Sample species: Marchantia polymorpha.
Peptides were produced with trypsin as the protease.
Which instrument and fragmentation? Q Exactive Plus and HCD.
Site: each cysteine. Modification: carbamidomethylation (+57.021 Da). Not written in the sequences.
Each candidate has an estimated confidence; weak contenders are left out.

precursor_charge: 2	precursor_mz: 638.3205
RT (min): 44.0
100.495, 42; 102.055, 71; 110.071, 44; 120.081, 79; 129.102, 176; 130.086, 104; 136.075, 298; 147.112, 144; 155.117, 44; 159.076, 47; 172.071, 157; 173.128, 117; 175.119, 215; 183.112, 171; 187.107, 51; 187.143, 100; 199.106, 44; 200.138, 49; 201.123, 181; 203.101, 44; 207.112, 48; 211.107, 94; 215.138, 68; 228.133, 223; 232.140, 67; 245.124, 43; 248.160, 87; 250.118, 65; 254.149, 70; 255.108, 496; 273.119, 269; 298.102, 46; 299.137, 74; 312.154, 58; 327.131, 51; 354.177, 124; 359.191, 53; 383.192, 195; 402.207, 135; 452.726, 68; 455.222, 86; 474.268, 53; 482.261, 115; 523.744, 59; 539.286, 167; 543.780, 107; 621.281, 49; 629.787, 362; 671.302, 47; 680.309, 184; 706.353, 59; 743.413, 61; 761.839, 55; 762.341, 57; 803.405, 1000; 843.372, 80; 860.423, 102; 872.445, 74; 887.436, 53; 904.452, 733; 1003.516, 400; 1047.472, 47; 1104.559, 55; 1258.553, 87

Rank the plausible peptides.
NGTVTPTMVAER
Conf.: 0.99

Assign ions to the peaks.
175.119: y1
474.268: y4
706.353: y6
803.405: y7
402.207: y7++
904.452: y8
452.726: y8++
1003.516: y9
1104.559: y10
172.071: b2
273.119: b3
887.436: y8-NH3
543.780: y10-H2O++
255.108: b3-H2O
354.177: b4-H2O
455.222: b5-H2O
245.124: a3
159.076: int. GT
173.128: int. TV-CO
183.112: int. TV-H2O
199.106: int. TP
201.123: int. TV
359.191: int. GTVT
102.055: imm. E

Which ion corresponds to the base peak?
The peak at m/z 803.405 is assigned to y7, which represents the last 7 residues (PTMVAER), charge 1+.

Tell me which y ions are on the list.
y1, y4, y6, y7, y8, y9 and y10.

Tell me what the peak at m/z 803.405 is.
m/z 803.405 is due to y7, that is, the last 7 residues (PTMVAER), charge 1+.